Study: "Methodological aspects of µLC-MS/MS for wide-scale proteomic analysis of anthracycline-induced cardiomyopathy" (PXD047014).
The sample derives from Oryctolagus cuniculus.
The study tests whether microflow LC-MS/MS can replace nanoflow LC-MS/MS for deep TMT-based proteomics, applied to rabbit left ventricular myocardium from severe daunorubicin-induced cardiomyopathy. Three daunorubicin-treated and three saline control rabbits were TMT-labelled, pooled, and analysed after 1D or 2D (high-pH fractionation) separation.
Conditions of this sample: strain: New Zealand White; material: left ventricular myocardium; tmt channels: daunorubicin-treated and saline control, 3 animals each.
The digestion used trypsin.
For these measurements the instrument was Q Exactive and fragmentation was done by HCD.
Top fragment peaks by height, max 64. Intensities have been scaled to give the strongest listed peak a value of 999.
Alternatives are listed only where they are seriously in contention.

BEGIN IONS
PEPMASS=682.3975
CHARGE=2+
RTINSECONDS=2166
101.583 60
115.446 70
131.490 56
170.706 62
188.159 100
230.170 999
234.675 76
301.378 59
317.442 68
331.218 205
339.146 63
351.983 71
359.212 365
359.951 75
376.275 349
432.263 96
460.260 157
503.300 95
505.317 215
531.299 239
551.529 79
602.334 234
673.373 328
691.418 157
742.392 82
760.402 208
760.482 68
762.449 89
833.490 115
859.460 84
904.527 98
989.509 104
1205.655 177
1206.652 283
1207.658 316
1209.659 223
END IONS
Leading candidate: (tmt)-ETAAASVEK(tmt)
Confidence: confident
Modifications: a TMT 6/10/11-plex tag on the N-terminus and a TMT 6/10/11-plex tag on K9 | Formula: C53[13C]8H104N12[15N]2O20 | Theoretical neutral mass: 1362.7760 Da | Error: +3.2 ppm | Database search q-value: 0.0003 | Protein match: Translin (TSN, G1U7Q6) | Position in protein: 220-228 | Precursor neutral mass: 1362.780 Da | Order not shown by the fragments: none
Ions assigned: y1+ 376.28; y2+ 505.32; y4+ 691.42; y5+ 762.45; y6+ 833.49; y7+ 904.53; b1+ 359.21; b2+ 460.26; b3+ 531.30; b4+ 602.33; b5+ 673.37; b6+ 760.40; b6-H2O+ 742.39; a1+ 331.22; a2+ 432.26; cleaved tag 230.17